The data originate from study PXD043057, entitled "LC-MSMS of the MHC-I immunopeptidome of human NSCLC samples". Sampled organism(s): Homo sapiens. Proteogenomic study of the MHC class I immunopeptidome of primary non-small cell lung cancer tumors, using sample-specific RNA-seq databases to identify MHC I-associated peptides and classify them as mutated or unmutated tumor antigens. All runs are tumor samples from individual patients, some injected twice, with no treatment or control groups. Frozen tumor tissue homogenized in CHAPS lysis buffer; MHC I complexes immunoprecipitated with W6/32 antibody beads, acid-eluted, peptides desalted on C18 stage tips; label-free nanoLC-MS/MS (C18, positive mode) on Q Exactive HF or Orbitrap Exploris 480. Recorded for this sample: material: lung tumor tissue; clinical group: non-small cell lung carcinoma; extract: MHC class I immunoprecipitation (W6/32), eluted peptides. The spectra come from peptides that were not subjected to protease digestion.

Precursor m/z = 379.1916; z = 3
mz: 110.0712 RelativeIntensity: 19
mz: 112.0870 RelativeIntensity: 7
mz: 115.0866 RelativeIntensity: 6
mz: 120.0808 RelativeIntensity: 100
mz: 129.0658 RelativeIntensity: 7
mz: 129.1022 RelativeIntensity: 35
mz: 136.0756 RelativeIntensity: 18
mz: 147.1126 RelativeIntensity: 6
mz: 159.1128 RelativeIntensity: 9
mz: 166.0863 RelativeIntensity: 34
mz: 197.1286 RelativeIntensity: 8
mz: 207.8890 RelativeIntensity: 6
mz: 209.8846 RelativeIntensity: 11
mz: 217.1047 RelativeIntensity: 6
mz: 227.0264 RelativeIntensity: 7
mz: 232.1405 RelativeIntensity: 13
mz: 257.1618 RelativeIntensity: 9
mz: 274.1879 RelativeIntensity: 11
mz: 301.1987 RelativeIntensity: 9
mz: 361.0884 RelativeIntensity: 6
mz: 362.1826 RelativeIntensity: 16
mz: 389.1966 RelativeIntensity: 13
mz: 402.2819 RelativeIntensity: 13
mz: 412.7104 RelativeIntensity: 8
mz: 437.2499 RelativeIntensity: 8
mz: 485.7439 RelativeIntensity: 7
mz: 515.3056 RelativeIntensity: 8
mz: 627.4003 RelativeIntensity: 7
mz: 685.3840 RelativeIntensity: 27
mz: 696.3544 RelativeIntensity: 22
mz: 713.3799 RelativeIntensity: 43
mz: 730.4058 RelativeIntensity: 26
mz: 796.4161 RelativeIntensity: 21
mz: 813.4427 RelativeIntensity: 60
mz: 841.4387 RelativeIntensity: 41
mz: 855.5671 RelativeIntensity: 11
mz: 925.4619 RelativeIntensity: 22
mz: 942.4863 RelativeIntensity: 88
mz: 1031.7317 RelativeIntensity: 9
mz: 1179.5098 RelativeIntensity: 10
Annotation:
Imm-R-NH3: 112.09
Imm-F: 120.08
y1: 166.09
b7-NH3²⁺: 412.71
b8²⁺: 485.74
a6: 685.38
b6-NH3: 696.35
b6: 713.38
a7: 813.44
b7: 841.44
Matches: {"RQRQSGQEF": "90%"}
Mods: none
Calculated mass: 1134.5530 Da
Precursor mass error: -0.0 ppm
Bond coverage: 3 of 8
Organism: Homo sapiens
Observed mass: 1134.553 Da